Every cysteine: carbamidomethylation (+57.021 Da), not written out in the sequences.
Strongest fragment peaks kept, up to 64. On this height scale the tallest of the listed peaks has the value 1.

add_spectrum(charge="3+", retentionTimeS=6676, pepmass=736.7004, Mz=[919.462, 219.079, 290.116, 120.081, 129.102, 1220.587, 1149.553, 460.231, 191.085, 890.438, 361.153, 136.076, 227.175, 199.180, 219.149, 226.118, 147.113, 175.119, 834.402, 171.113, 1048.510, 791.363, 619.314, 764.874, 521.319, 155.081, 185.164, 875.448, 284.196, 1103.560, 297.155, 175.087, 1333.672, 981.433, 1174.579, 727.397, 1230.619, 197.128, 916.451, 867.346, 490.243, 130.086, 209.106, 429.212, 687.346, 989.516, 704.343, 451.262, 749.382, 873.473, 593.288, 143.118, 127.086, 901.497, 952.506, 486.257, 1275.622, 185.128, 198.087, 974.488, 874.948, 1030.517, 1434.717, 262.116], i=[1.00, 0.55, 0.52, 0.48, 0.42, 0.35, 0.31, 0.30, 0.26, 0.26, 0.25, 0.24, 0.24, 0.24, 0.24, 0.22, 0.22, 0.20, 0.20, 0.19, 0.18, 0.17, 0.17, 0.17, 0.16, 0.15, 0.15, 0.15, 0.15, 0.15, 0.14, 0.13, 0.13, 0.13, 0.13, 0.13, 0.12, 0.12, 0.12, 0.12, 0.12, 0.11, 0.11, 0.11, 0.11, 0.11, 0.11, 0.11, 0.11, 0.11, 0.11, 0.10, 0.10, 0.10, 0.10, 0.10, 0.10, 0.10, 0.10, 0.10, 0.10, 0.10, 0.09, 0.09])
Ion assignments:
* 147.113 = y1
* 521.319 = y4
* 919.462 = y8
* 1048.510 = y9
* 1149.553 = y10
* 1220.587 = y11
* 1333.672 = y12
* 1434.717 = y13
* 874.948 = y17^2
* 219.079 = b2
* 290.116 = b3
* 361.153 = b4
* 129.102 = y1-H2O
* 130.086 = y1-NH3
* 619.314 = y5-NH3
* 155.081 = b2-CH4SO
* 226.118 = b3-CH4SO
* 297.155 = b4-CH4SO
* 191.085 = a2
* 143.118 = internal-AV-CO
* 171.113 = internal-AV
* 185.128 = internal-LA
* 490.243 = internal-DAFR
* 120.081 = imm(F)
* 875.448 = y17^2 13C
Ranked matches:
1. M(ox)AAAVGSVATLATEPGEDAFRK | secure, 99%
Mods: oxidation on M1
Formula: C94H154N26O33S
Intensity explained: 54%
Source protein: Nucleic acid dioxygenase ALKBH1 (ALKBH1, Q13686)
Location: 4-25
Species: Homo sapiens
Observed mass: 2207.079 Da
Stretches of unproven order: M1-A2, G6-A9, P15-D18, A19-R21

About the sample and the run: The sample is from Homo sapiens. Sample conditions: run type: fraction series; strain: HEK293; material: cells; dose: 250 µg peptide; fraction: 03. Protease for the digest: trypsin. Frag. method: HCD.